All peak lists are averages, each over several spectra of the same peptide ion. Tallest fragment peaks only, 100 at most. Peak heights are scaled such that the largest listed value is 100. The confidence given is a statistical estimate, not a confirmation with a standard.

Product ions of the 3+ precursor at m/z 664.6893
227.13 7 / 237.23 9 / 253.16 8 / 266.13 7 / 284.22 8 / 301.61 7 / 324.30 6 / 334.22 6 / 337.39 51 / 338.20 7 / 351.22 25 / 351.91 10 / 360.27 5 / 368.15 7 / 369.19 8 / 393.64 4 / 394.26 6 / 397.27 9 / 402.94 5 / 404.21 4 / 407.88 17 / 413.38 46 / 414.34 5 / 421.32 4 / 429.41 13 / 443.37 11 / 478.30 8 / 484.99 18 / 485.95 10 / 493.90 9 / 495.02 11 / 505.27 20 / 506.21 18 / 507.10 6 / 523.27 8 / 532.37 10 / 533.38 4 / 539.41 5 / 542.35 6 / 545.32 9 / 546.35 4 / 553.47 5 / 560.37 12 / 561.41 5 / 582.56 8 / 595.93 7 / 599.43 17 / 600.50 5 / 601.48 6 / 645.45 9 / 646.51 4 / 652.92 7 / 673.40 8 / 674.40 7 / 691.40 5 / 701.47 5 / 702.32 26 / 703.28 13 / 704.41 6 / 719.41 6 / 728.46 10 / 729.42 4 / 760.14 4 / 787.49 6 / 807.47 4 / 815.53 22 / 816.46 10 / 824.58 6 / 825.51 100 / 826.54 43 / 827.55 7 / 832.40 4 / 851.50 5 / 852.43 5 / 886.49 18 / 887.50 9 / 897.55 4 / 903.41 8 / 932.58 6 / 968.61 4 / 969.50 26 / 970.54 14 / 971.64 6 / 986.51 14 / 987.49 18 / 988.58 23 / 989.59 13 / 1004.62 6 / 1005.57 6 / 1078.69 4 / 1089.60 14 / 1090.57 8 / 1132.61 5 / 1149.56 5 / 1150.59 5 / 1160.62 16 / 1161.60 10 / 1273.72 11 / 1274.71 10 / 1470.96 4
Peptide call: QAADHPVIATYPEGL(+6)YLK - 99%
Mods: a heavy SILAC label on L15
Molecular formula: C86[13C]6H140N22O27
Calculated monoisotopic mass: 1991.0460 Da
Share of listed intensity explained: 52%
Cleavages seen: 10 of 17
From protein: Ribosomal RNA large subunit methyltransferase I (rlmI, P75876)
Taxon: Escherichia coli
Labelled peaks:
253.16  b(3)-H2O
360.27  b(7)(2+)
368.15  b(4)-H2O
369.19  b(4)-NH3
413.38  y(7)(2+)
443.37  b(9)-H2O(2+)
493.90  b(10)-H2O(2+)
495.02  y(8)(2+)
505.27  b(5)-H2O
523.27  b(5)
542.35  y(4)
545.32  y(9)(2+)
599.43  y(5)
600.50  y(5) iso1
691.40  a(7)
702.32  b(7)-NH3
703.28  b(7)-NH3 iso1
719.41  b(7)
728.46  y(6)
729.42  y(6) iso1
807.47  y(7)-H2O
825.51  y(7)
826.54  y(7) iso1
832.40  b(8)
886.49  b(9)-NH3
887.50  b(9)-NH3 iso1
903.41  b(9)
932.58  y(17)(2+)
986.51  b(10)-H2O
987.49  b(10)-NH3
988.58  y(8)
989.59  y(8) iso1
1004.62  b(10)
1089.60  y(9)
1090.57  y(9) iso1
1149.56  b(11)-H2O
1160.62  y(10)
1161.60  y(10) iso1
1273.72  y(11)
1274.71  y(11) iso1

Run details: Organism of origin: Escherichia coli. The peptide ions were fragmented by HCD. MS2 resolution: low (0.5 m/z tolerance).